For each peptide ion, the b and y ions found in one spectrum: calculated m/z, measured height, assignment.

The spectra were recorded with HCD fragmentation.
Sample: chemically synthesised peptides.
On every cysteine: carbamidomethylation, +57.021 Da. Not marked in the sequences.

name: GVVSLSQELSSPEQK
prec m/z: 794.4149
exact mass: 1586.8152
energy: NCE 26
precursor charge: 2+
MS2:
147.113 / 86 [y1]
157.097 / 170 [b2]
256.166 / 215 [b3]
275.171 / 112 [y2]
343.198 / 191 [b4]
404.214 / 23 [y3]
456.282 / 98 [b5]
459.232 / 6 [y8++]
501.267 / 844 [y4]
523.262 / 21 [y9++]
543.314 / 60 [b6]
566.778 / 28 [y10++]
588.299 / 436 [y5]
623.320 / 33 [y11++]
666.836 / 55 [y12++]
671.372 / 35 [b7]
675.331 / 553 [y6]
716.370 / 94 [y13++]
788.415 / 376 [y7]
800.415 / 113 [b8]
913.499 / 98 [b9]
917.457 / 367 [y8]
1000.531 / 47 [b10]
1045.516 / 261 [y9]
1087.563 / 30 [b11]
1132.548 / 999 [y10]
1245.632 / 235 [y11]
1313.658 / 9 [b13]
1332.664 / 417 [y12]
1431.733 / 55 [y13]
1441.717 / 16 [b14]

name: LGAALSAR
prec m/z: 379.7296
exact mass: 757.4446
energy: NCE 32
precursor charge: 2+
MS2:
171.113 / 341 [b2]
175.119 / 160 [y1]
223.640 / 12 [y4++]
242.150 / 162 [b3]
246.156 / 32 [y2]
259.158 / 11 [y5++]
313.187 / 38 [b4]
333.188 / 221 [y3]
446.272 / 315 [y4]
517.309 / 359 [y5]
588.346 / 335 [y6]
645.368 / 999 [y7]

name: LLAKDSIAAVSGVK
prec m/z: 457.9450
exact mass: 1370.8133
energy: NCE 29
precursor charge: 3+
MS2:
147.113 / 603 [y1]
227.175 / 543 [b2]
390.235 / 751 [y4]
489.303 / 702 [y5]
537.811 / 441 [y11++]
560.340 / 890 [y6]
573.330 / 846 [y12++]
628.366 / 440 [b6]
629.872 / 415 [y13++]
631.377 / 999 [y7]
741.451 / 306 [b7]
946.520 / 183 [y10]

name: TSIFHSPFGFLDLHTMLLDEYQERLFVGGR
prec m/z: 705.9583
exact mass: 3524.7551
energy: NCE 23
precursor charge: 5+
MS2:
175.119 / 169 [y1]
189.087 / 999 [b2]
289.162 / 89 [y3]
459.229 / 149 [b8++]
467.267 / 123 [y8++]
527.939 / 128 [y13+++]
531.296 / 219 [y9++]
561.274 / 201 [b10++]
586.298 / 188 [b5]
612.828 / 398 [y10++]
673.330 / 361 [b6]
675.330 / 276 [b12++]
677.349 / 770 [y11++]
726.377 / 879 [y18+++]
734.863 / 641 [y12++]
764.720 / 320 [y19+++]
770.383 / 290 [b7]
791.405 / 415 [y13++]
802.414 / 686 [y20+++]
847.947 / 268 [y14++]
851.437 / 405 [y21+++]
870.444 / 983 [y22+++]
974.473 / 378 [b9]

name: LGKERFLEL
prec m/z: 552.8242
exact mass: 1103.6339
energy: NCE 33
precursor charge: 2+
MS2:
132.102 / 362 [y1]
171.113 / 136 [b2]
261.145 / 86 [y2]
292.679 / 30 [b5++]
299.208 / 34 [b3]
366.214 / 185 [b6++]
374.229 / 14 [y3]
422.756 / 253 [b7++]
428.250 / 77 [b4]
467.771 / 375 [y7++]
487.277 / 781 [b8++]
496.282 / 740 [y8++]
584.352 / 138 [b5]
677.398 / 251 [y5]
731.420 / 519 [b6]
806.441 / 749 [y6]
844.504 / 494 [b7]
934.536 / 274 [y7]
973.547 / 452 [b8]
991.557 / 999 [y8]

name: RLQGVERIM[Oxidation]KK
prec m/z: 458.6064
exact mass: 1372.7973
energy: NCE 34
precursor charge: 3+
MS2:
147.113 / 999 [y1]
270.192 / 127 [b2]
275.208 / 140 [y2]
398.251 / 172 [b3]
420.246 / 513 [b7++]
455.272 / 511 [b4]
476.788 / 220 [b8++]
550.306 / 360 [b9++]
554.341 / 171 [b5]
614.353 / 863 [b10++]
683.383 / 237 [b6]

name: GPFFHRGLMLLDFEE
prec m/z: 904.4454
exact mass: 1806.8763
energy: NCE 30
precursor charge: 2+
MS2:
148.060 / 42 [y1]
155.081 / 70 [b2]
302.150 / 95 [b3]
424.171 / 49 [y3]
449.218 / 15 [b4]
456.746 / 74 [b8++]
522.266 / 235 [b9++]
539.198 / 21 [y4]
578.808 / 377 [b10++]
586.277 / 48 [b5]
635.350 / 165 [b11++]
652.282 / 17 [y5]
680.340 / 9 [y11++]
692.863 / 999 [b12++]
742.378 / 70 [b6]
753.874 / 12 [y12++]
765.367 / 20 [y6]
766.398 / 211 [b13++]
830.919 / 250 [b14++]
896.407 / 11 [y7]
912.484 / 80 [b8]
1043.524 / 138 [b9]
1156.608 / 137 [b10]
1222.614 / 45 [y10]
1269.693 / 111 [b11]
1359.673 / 65 [y11]
1384.719 / 204 [b12]
1506.741 / 28 [y12]
1653.809 / 13 [y13]

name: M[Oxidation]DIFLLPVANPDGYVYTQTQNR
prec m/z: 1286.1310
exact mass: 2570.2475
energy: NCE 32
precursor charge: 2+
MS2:
175.119 / 38 [y1]
263.070 / 317 [b2]
289.162 / 41 [y2]
376.154 / 999 [b3]
417.220 / 60 [y3]
518.268 / 126 [y4]
523.222 / 634 [b4]
636.306 / 615 [b5]
646.327 / 82 [y5]
747.374 / 164 [y6]
749.390 / 183 [b6]
778.360 / 17 [y13++]
846.443 / 12 [b7]
910.438 / 235 [y7]
911.940 / 87 [y16++]
968.482 / 24 [y17++]
1009.506 / 114 [y8]
1016.549 / 14 [b9]
1130.591 / 17 [b10]
1172.569 / 42 [y9]
1212.613 / 16 [y21++]
1229.591 / 531 [y10]
1344.618 / 38 [y11]
1441.671 / 550 [y12]
1555.714 / 194 [y13]
1626.751 / 164 [y14]
1725.819 / 28 [y15]
1822.872 / 983 [y16]
1935.956 / 95 [y17]